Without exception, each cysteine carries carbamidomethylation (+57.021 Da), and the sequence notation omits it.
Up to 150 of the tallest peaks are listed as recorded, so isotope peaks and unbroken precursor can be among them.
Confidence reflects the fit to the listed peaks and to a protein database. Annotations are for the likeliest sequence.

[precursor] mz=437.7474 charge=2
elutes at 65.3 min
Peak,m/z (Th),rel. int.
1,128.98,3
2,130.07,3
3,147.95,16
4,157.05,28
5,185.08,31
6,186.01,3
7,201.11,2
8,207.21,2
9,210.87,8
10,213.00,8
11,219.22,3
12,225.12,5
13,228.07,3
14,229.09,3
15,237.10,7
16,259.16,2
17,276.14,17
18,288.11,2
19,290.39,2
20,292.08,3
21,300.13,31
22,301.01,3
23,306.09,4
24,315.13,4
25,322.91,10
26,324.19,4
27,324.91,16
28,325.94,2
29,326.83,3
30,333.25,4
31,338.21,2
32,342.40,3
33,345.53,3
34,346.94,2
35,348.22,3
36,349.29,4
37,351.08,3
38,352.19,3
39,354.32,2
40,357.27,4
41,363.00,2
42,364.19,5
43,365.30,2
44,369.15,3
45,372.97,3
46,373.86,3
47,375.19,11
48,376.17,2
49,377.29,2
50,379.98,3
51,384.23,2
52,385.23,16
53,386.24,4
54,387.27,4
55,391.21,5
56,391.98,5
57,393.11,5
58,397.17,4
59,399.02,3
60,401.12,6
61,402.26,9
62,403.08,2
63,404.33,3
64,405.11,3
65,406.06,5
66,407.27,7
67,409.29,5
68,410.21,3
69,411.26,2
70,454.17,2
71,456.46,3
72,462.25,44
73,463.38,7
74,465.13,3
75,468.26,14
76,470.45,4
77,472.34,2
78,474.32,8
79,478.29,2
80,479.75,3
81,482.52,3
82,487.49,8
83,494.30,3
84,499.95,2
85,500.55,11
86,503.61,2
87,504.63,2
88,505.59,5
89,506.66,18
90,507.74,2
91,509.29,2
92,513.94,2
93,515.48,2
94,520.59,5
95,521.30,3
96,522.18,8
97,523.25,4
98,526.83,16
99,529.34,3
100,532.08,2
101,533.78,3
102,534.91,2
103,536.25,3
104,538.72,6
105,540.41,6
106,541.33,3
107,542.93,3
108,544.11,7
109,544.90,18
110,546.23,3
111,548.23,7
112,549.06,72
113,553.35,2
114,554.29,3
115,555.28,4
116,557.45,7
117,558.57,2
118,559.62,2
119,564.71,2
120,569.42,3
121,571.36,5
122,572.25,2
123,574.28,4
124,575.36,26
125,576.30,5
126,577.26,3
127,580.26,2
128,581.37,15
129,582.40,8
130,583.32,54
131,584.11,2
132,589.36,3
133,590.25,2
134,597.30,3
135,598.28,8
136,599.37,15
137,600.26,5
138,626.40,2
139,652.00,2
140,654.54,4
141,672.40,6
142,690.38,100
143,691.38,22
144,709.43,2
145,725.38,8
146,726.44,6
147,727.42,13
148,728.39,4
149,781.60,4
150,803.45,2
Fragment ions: y(1) +E = 147.95, y(2) +K = 276.14, y(3) +V = 375.19, y(4) +S = 462.25, y(5) +L = 575.36, y(6) +D = 690.38, y(7) +L = 803.45, y(7)^2+ = 402.26, b(2) +AL = 185.08, b(3) +D = 300.13, b(6) +LSV = 599.37, b(7) +K = 727.42, b(6)-H2O = 581.37, b(7)-H2O = 709.43, a(2) = 157.05, a(4) = 385.23, y(3) isotope = 376.17, y(4) isotope = 463.38, y(5) isotope = 576.30, b(6) isotope = 600.26, y(6) isotope = 691.38, b(7) isotope = 728.39
Leading candidate: ALDLSVKE - 0.99
Modifications: none | Precursor mass error: -0.6 ppm | Explained intensity: 39% | Backbone bonds with an ion: 7 of 7 | Protein match: Intracellular protein transport protein uso1 (uso1, Q09857) | Protein positions: 649-656 | Stretches of unproven order: none

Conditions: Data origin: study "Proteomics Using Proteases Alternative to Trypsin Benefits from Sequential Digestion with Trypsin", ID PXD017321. Sampled organism(s): Schizosaccharomyces pombe OY26. Sample details: strain: oy26; material: whole cell lysate; extract: in-gel digest with GluC. Protease for the digest: Glu-C. Acquired on LTQ Orbitrap Elite with CID. Low-resolution MS/MS; allow 0.5 m/z on fragment masses.